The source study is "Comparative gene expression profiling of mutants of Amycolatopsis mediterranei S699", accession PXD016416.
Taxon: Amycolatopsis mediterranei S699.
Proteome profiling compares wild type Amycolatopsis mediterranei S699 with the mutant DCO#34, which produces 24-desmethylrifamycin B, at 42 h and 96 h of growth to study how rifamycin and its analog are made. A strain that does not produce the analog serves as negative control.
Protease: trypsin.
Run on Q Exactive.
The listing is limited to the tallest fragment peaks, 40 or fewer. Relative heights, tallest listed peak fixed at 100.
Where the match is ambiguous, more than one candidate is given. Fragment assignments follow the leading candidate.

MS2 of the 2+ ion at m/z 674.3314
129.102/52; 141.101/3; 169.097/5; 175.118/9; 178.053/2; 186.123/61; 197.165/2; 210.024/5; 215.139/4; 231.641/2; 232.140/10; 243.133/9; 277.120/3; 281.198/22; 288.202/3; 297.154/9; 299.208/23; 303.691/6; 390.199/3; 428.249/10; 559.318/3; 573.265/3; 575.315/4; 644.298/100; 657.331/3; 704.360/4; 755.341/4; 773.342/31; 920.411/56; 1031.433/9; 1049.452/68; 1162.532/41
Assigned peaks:
- y1, 175.118
- y2, 232.140
- y6, 644.298
- y7, 773.342
- y8, 920.411
- y9, 1049.452
- y10, 1162.532
- b2, 186.123
- b3, 299.208
- b4, 428.249
- b5, 575.315
- b6, 704.360
- y9-H2O, 1031.433
- b2-NH3, 169.097
- b3-H2O, 281.198
- internal IE-CO, 215.139
- internal IE, 243.133
- internal EF, 277.120
- internal IEF, 390.199
Peptide: GKIEFEPGEEGR (prob. 0.99)
Modifications: none; Elemental formula: C58H90N16O21; Precursor error: +1.2 ppm; Share of listed intensity explained: 83%; Protein match: Magnesium chelatase subunit ChlI (RAM_25115, A0A9R0NZH4); Observed mass: 1346.648 Da; Residues the ladder does not order: G1-K2, P7-E10